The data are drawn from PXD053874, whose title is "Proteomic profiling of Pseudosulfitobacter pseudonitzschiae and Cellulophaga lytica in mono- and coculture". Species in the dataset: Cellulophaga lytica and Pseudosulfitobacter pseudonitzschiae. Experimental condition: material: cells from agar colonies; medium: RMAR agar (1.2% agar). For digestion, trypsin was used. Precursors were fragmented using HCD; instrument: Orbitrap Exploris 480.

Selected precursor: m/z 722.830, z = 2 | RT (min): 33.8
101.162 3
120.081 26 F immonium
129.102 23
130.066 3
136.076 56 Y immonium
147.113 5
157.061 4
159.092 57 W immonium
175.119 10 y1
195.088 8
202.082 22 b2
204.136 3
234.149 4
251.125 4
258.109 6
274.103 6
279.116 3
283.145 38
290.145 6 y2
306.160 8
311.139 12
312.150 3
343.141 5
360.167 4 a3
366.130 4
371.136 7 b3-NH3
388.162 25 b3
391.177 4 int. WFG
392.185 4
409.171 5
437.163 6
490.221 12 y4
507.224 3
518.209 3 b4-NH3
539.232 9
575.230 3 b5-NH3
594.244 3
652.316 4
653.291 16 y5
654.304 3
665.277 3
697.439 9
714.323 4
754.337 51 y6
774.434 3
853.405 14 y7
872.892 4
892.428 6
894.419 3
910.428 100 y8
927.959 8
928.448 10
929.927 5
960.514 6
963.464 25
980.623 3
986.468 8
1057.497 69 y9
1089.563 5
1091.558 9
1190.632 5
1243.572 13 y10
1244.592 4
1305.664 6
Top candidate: SNWFGVTYAEDR
Confidence in the match: 99%
Backbone bonds with an ion: 9 of 11; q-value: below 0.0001; Taxon: Cellulophaga lytica; Stretches of unproven order: S1-N2, A9-E10
Likely interfering peptide: GEAVEWSALDAAVK (2+), giving 147.113 (y1) | 258.109 (b3) | 774.434 (y8) | 960.514 (y9) | 1089.563 (y10)